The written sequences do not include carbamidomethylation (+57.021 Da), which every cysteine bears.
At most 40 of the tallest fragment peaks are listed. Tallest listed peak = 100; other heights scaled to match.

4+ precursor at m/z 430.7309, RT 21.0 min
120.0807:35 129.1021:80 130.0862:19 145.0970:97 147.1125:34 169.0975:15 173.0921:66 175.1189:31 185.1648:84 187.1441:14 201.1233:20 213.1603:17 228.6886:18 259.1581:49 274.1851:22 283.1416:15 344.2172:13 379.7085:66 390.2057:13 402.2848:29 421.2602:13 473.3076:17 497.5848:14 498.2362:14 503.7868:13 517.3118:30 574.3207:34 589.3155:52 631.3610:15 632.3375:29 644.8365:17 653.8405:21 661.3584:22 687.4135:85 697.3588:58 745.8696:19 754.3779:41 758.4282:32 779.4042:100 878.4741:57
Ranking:
- IVNSEGNKVFDDKVR	99%
PTMs: none | Chemical formula: C74H122N22O25 | Precursor mass error: -0.4 ppm | Cleavages seen: 12 of 14 | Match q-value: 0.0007 | Neutral mass: 1718.894 Da | Residues the ladder does not order: I1-V2, G6-N7
Peaks accounted for:
imm. F 120.08
y1 175.12
a2 185.16
b2 213.16
y4++ 259.16
y2 274.19
y6++ 390.21
y3 402.28
y8++ 503.79
y4 517.31
y10++ 589.32
y5 632.34
y11-H2O++ 644.84
y11++ 653.84
y12++ 697.36
y13-NH3++ 745.87
y13++ 754.38
y6 779.40
y7 878.47

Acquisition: The proteins had been digested by trypsin. The measurements used Q Exactive HF as the mass spectrometer and HCD for fragmentation.